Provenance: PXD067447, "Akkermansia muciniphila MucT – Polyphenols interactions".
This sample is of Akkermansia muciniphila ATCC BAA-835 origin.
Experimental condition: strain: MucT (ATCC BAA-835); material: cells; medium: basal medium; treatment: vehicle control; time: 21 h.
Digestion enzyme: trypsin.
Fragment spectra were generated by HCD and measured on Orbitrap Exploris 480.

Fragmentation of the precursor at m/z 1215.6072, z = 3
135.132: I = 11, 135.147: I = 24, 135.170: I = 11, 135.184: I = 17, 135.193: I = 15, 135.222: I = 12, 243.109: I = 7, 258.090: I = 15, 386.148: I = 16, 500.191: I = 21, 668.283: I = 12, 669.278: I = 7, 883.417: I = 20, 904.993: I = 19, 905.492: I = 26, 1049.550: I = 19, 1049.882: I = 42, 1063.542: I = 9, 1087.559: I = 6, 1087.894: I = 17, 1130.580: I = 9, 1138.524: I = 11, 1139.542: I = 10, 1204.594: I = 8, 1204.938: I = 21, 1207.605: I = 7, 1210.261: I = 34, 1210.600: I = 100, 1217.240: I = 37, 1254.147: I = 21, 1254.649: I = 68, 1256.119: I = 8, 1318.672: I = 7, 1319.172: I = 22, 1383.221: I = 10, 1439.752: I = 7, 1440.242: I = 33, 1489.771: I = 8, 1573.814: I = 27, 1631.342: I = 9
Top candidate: [Delta:H(2)C(2)]-CQQNPAVNKEPWVSNDKSQLGGFVYRPGVSSAR (prob. 0.40); or something unlisted (prob. 0.60)
Assignments:
- y17++, 904.993
- y23++, 1254.147
- y24++, 1318.672
- y26++, 1439.752
- b2, 258.090
- b3, 386.148
- b4, 500.191
- b6, 668.283
- b10, 1138.524
- y17++ isotope, 905.492